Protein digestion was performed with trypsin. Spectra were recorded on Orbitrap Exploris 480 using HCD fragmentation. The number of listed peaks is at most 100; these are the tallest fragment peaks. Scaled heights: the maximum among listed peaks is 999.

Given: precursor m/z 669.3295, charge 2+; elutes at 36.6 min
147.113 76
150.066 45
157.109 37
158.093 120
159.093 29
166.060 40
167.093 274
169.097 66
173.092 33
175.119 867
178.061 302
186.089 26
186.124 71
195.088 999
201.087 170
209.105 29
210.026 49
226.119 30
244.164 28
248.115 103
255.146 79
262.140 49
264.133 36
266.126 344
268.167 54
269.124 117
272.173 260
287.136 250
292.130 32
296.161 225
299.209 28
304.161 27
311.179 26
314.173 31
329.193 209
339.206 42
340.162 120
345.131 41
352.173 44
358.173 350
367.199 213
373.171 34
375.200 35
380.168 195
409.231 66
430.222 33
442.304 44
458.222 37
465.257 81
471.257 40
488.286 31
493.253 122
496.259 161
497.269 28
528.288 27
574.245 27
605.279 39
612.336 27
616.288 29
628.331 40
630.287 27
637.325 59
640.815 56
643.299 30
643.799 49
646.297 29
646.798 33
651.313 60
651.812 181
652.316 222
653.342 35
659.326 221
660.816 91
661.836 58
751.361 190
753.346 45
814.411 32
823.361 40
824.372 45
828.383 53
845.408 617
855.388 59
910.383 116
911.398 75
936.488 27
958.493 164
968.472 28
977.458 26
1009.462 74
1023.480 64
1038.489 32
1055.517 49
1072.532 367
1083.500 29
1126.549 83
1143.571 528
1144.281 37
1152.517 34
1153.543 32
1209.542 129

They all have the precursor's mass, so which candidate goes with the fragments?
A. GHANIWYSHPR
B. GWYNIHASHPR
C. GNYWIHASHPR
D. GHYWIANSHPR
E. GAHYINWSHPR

It's A: GHANIWYSHPR.

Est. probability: 99%
Identified fragments:
y(1)-H2O	157.11
y(1)-NH3	158.09
Imm-W	159.09
a(2)	167.09
y(1)	175.12
internal AN	186.09
b(2)	195.09
internal HA	209.11
b(3)-H2O	248.12
y(2)-NH3	255.15
b(3)	266.13
y(2)	272.17
a(4)	352.17
b(4)	380.17
y(3)	409.23
a(5)	465.26
b(5)	493.25
y(4)	496.26
internal WYSH	574.25
y(10)++	640.82
y(5)	659.33
prec-NH3++	660.82
y(6)-NH3	828.38
y(6)	845.41
y(7)	958.49
y(8)-NH3	1055.52
y(8)	1072.53
y(9)-NH3	1126.55
y(9)	1143.57